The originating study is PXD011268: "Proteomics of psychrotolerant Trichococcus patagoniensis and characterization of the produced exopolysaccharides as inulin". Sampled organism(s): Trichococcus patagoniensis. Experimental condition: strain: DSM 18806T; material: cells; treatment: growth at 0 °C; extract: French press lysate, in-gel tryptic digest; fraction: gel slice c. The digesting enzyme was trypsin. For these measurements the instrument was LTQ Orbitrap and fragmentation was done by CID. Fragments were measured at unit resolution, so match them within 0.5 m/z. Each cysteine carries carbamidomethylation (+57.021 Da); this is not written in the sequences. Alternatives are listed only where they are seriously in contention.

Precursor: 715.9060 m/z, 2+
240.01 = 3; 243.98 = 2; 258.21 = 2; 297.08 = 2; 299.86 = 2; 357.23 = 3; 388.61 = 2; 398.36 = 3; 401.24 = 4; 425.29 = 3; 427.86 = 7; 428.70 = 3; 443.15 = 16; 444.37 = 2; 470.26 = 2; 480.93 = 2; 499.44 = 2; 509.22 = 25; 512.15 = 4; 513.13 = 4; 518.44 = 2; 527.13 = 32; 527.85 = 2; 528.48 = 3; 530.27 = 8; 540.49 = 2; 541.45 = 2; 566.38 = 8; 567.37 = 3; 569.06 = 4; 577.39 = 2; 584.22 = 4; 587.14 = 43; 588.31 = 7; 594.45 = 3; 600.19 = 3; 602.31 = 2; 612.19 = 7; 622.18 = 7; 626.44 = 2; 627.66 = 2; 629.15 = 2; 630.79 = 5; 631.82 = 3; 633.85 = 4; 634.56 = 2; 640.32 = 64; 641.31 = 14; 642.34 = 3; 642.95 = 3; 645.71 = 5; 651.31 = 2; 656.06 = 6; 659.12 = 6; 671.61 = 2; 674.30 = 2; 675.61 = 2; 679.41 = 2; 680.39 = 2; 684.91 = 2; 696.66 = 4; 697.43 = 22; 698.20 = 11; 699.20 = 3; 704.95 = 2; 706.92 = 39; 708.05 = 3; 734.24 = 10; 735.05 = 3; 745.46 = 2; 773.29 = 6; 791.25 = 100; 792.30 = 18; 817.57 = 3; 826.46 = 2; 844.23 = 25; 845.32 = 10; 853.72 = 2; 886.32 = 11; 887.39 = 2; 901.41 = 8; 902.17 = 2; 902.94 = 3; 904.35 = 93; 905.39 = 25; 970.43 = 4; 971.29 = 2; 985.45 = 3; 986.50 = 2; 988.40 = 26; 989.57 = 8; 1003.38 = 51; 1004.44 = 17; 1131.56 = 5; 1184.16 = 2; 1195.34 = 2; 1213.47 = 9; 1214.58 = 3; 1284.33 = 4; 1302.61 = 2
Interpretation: LGEKVIGFGSPQAK (near certain, 99%)
Mods: none; Theoretical neutral mass: 1429.7929 Da; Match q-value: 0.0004; Source protein: ATP-dependent Clp protease ATP-binding subunit ClpX (clpX, A0A2T5ILN0); Location: 261-274; Protein's organism: Trichococcus patagoniensis; Order not shown by the fragments: L1-G2, P11-Q12, A13-K14
Labelled peaks: y4 443.15; b5-H2O 509.22; y5-H2O 512.15; b5 527.13; y5 530.27; y6 587.14; y6 isotope 588.31; a6 612.19; y12++ 630.79; b6 640.32; b6 isotope 641.31; b7 697.43; parent-H2O++ 706.92; y7 734.24; y7 isotope 735.05; y8-H2O 773.29; y8 791.25; y8 isotope 792.30; b8 844.23; b8 isotope 845.32; y9-H2O 886.32; b9 901.41; y9 904.35; y9 isotope 905.39; b10-H2O 970.43; y10-H2O 985.45; y10-H2O isotope 986.50; b10 988.40; b10 isotope 989.57; y10 1003.38; y10 isotope 1004.44; y11 1131.56; b12 1213.47; b12 isotope 1214.58